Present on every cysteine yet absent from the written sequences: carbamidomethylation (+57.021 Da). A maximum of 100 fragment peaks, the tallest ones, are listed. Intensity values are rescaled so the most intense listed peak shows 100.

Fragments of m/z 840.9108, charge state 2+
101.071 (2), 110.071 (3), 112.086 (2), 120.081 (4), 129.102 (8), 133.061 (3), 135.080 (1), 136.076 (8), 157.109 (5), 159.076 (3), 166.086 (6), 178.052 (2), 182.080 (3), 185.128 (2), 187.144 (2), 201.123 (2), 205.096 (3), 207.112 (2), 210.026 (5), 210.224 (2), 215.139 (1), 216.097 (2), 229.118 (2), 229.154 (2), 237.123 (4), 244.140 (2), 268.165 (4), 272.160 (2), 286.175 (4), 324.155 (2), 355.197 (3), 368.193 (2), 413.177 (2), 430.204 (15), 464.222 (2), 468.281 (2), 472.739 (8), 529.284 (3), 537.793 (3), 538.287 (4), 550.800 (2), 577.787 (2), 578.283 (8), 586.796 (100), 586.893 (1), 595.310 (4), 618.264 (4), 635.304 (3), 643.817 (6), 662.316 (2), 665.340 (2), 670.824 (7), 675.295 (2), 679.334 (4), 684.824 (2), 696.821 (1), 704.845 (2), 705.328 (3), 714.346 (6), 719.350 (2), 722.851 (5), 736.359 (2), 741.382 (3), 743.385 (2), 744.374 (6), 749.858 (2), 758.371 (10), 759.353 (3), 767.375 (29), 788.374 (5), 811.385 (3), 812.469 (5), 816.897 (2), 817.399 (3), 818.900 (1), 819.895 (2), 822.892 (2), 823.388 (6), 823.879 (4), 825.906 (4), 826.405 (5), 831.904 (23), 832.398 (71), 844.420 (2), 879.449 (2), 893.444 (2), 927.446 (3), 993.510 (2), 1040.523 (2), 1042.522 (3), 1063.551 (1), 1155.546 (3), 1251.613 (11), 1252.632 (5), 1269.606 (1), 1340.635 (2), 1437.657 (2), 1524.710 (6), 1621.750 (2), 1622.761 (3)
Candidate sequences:
#1 RSGEGMGIRLDNASAF (confident)
Monoisotopic mass: 1679.8050 Da
Mass error: +1.2 ppm
Share of listed intensity explained: 62%
Protein match: Pyruvate carboxylase, mitochondrial (PC, P11498)
Measured neutral mass: 1679.807 Da
Residues the ladder does not order: G3-E4, G5-M6, G7-I8
Peak assignments:
imm R-NH3 112.086
imm F 120.081
internal-AS 159.076
y1 166.086
internal-LD-CO 201.123
internal-LD 229.118
y2 237.123
b2 244.140
y3 324.155
b4-NH3 413.177
b4 430.204
b9-NH3^2+ 464.222
b9^2+ 472.739
b10^2+ 529.284
b11-H2O^2+ 577.787
b11-NH3^2+ 578.283
b11^2+ 586.796
b6 618.264
b12-NH3^2+ 635.304
b12^2+ 643.817
b13-NH3^2+ 670.824
b13^2+ 679.334
y14^2+ 719.350
b14^2+ 722.851
b15-NH3^2+ 749.858
b15^2+ 758.371
b8 788.374
p-H2O^2+ 831.904
p-NH3^2+ 832.398
y8 893.444
b9-NH3 927.446
b10-NH3 1040.523
y10 1063.551
b11-NH3 1155.546
y12 1251.613
b12-NH3 1269.606
b13-NH3 1340.635
y15 1524.710

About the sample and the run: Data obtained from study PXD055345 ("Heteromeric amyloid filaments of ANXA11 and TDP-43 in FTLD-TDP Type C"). Source species: Homo sapiens. Recorded for this sample: material: prefrontal cortex, sarkosyl-insoluble filament extract; clinical group: FTLD-TDP type C; extract: sarkosyl-insoluble, chymotrypsin digest; fraction: 3. Digestion: chymotrypsin. Tandem mass spectra were obtained on Q Exactive Plus by means of HCD fragmentation.